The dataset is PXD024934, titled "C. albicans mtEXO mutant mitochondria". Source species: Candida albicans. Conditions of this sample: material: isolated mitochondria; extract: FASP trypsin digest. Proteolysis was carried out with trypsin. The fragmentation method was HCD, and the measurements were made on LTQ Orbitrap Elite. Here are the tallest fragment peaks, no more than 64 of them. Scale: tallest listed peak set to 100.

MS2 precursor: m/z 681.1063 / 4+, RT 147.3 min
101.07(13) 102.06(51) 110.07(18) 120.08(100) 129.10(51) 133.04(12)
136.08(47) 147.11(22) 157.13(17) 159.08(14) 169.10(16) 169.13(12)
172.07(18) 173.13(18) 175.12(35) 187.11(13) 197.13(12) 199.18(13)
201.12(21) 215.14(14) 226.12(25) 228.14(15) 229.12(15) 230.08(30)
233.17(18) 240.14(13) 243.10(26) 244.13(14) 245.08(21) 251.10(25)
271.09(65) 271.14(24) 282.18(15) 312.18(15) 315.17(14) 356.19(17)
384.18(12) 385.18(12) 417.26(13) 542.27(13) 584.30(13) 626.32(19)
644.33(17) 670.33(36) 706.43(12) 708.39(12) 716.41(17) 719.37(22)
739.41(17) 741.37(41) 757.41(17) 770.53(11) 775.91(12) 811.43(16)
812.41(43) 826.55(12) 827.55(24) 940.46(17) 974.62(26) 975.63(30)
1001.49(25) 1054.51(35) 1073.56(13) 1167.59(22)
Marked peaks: 175.12 -> y1; 312.18 -> y2; 542.27 -> y4; 670.33 -> y6; 741.37 -> y7; 812.41 -> y8; 940.46 -> y9; 1054.51 -> y10; 1167.59 -> y11; 584.30 -> y11 2+; 719.37 -> y14 2+; 775.91 -> y15 2+; 811.43 -> y16 2+; 159.08 -> b2; 644.33 -> b7; 757.41 -> b8; 1001.49 -> b10; 240.14 -> b3-H2O; 626.32 -> b7-H2O; 739.41 -> b8-H2O; 271.14 -> GNV internal; 385.18 -> NQAA internal; 101.07 -> imm. Q; 102.06 -> imm. E; 110.07 -> imm. H
Possible peptides: {"TGVDASLIEDVAIGNVLNQAAGATEHR": 0.99}
Formula: C114H189N35O42
Precursor error: +8.5 ppm
Share of listed intensity explained: 39%
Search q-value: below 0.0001
Observed mass: 2720.396 Da
Order not shown by the fragments: T1-G2, V3-L7, E9-D10, G14-V16, G22-A23, T24-E25
Likely also present: DKAPAIIFIDELDAIGGKR/3 at m/z 681.38, with 244.13 -> b2; 315.17 -> b3; 417.26 -> y4; 716.41 -> y7; 1073.56 -> y10